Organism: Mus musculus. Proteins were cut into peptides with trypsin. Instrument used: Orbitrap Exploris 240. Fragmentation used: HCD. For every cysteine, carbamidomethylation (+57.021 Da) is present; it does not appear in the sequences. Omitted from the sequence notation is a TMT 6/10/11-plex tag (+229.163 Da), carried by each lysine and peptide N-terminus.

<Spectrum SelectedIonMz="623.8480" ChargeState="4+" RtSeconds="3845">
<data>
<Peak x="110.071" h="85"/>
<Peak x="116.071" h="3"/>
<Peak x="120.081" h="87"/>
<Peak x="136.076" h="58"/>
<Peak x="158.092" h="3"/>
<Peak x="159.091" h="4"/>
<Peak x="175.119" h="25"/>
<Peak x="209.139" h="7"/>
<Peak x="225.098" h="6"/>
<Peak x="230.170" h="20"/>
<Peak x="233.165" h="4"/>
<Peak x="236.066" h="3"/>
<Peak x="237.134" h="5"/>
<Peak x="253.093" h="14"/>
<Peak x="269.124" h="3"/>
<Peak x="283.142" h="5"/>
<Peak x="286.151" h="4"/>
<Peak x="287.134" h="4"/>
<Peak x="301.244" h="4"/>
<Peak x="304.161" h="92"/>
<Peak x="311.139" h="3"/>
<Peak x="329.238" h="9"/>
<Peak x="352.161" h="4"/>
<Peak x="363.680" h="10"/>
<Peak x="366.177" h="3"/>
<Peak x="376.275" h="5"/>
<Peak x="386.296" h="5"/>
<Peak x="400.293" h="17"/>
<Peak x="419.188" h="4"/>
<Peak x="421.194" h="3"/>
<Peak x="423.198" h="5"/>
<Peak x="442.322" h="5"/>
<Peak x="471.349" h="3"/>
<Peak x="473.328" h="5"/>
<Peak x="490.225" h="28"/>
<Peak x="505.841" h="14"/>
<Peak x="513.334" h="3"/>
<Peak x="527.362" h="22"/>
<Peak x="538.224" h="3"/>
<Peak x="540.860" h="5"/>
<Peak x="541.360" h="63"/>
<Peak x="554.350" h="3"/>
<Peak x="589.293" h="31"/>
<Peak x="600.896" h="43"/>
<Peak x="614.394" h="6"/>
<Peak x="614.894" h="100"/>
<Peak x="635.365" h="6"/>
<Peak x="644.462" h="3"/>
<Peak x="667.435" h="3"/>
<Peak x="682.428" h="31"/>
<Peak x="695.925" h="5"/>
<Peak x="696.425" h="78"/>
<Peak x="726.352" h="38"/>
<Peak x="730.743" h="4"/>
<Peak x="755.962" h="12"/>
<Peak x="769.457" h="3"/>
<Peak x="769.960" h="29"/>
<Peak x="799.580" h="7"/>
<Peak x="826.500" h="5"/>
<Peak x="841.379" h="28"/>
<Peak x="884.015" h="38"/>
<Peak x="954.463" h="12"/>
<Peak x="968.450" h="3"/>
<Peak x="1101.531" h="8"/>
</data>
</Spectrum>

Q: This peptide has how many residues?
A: It contains 18 residues.

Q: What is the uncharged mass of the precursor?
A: It comes to 2491.363 Da, via (m/z − 1.00728) × 4.

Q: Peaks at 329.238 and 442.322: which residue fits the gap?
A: Observed difference: 113.084. Matching residue: leucine or isoleucine (L/I). Residue mass: 113.084.

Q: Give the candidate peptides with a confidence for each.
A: VLKPGGAFYFIDHVADER (firm)

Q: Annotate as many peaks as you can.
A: 614.89 -> b8^2+; 304.16 -> y2; 120.08 -> Imm-F; 110.07 -> Imm-H; 696.43 -> b9^2+; 541.36 -> b7^2+; 136.08 -> Imm-Y; 726.35 -> y6; 884.02 -> b12^2+; 589.29 -> y5; 769.96 -> b10^2+; 841.38 -> y7; 490.23 -> y4; 175.12 -> y1; 230.17 -> whole tag; 400.29 -> b3^2+; 505.84 -> b6^2+; 253.09 -> internal DH; 954.46 -> y8; 363.68 -> y6^2+; 329.24 -> b1; 1101.53 -> y9; 209.14 -> internal HV-CO; 799.58 -> b3; 225.10 -> internal DH-CO; 635.37 -> b13^3+; 237.13 -> internal HV; 283.14 -> internal PGGA; 442.32 -> b2; 423.20 -> internal DHVA; 826.50 -> b11^2+; 352.16 -> internal DHV; 287.13 -> y2-NH3; 301.24 -> a1; 419.19 -> y3; 286.15 -> y2-H2O; 421.19 -> y7^2+; 158.09 -> y1-NH3; 471.35 -> internal LK; 366.18 -> internal IDH; 311.14 -> internal FY